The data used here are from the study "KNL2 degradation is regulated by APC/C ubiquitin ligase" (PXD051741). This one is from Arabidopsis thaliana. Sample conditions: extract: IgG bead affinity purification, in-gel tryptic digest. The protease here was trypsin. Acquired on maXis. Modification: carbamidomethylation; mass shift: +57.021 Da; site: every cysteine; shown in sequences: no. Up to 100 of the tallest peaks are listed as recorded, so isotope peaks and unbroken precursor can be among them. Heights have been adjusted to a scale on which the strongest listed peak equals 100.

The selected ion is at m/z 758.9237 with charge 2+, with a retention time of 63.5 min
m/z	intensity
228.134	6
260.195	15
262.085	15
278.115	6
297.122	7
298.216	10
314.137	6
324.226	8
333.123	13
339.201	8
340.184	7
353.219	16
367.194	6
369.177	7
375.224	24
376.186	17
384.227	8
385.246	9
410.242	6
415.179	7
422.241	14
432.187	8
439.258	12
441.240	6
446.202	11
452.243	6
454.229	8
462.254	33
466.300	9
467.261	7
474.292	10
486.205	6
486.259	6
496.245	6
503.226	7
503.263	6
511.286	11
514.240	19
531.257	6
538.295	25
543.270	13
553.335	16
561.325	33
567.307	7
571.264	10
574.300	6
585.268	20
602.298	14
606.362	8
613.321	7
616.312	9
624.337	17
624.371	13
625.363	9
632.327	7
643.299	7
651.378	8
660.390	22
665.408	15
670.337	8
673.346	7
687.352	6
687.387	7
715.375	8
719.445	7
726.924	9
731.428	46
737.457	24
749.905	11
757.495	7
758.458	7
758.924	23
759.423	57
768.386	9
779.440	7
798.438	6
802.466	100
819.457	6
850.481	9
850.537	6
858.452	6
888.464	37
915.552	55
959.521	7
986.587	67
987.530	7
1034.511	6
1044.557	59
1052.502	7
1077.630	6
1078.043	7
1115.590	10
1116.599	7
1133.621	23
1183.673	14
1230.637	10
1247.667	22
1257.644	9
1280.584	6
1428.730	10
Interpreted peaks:
ion	m/z
y2 +LK	260.20
y3 +D	375.22
y4 +S	462.25
y5 +V	561.33
y6 +V	660.39
y7 +A	731.43
y8 +A	802.47
y9 +I	915.55
y10 +A	986.59
y11 +M[+15.9949]	1133.62
y11^2	567.31
y12 +N	1247.67
y12^2	624.34
b4	384.23
b5 +M[+15.9949]	531.26
b6 +A	602.30
b7 +I	715.38
b13	1257.64
y12-CH4SO	1183.67
y12-NH3	1230.64
b4-NH3	367.19
b5-CH4SO	467.26
b5-NH3	514.24
b6-CH4SO	538.30
b6-NH3	585.27
b7-CH4SO	651.38
a5	503.26
a6	574.30
a7	687.39
precursor-CH4SO^2	726.92
precursor^2	758.92
IN internal	228.13
NM[+15.9949] internal	262.09
NM[+15.9949]A internal	333.12
GINM[+15.9949] internal	432.19
INM[+15.9949]A internal	446.20
Ranked matches:
#1 VGINM[+15.9949]AIAAVVSDLK (0.99)
Chemical formula: C66H117N17O21S | Theoretical neutral mass: 1515.8331 Da | Error: -0.1 ppm | Backbone bonds with an ion: 11 of 14 | Measured neutral mass: 1515.833 Da | Residues whose order the peaks leave open: V1-I3, L14-K15